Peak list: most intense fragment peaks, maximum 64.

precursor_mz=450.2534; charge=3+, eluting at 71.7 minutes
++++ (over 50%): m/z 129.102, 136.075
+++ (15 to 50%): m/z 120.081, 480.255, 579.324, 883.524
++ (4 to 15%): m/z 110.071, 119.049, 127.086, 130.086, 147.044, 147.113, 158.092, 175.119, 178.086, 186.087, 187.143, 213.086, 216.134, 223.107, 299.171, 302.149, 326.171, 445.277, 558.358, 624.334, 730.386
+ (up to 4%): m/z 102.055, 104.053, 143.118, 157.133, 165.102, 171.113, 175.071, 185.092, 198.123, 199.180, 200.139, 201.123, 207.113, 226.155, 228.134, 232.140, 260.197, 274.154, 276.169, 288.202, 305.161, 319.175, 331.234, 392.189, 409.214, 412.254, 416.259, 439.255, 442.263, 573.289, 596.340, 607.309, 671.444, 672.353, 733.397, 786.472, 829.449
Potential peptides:
- YSSKPDILNAIK (prob. 99%)
Mods: none
Molecular formula: C61H101N15O19
Theoretical neutral mass: 1347.7398 Da
Precursor error: -1.1 ppm
Bond coverage: 8 of 11
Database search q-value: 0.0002
From protein: Vitrin (VIT, Q6UXI7)
Location: 552-563
Precursor neutral mass: 1347.738 Da
Order not fixed by the main ion series: Y1-K4
Peak identities: y1 = 147.113 | y2 = 260.197 | y3 = 331.234 | y4 = 445.277 | y5 = 558.358 | y6 = 671.444 | y7 = 786.472 | y8 = 883.524 | y8^2+ = 442.263 | y1-H2O = 129.102 | y1-NH3 = 130.086 | a2 = 223.107 | internal LNA = 299.171 | internal PDI = 326.171 | internal ILNA = 412.254 | internal PDIL = 439.255 | internal PDILNA = 624.334 | imm(Y) = 136.075

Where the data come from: The sample analysed here came from Homo sapiens. Experimental condition: material: cartilage tissue; clinical group: osteoarthritis; extract: tryptic peptide digest. Digestion protease: trypsin. Instrument: Q Exactive, HCD.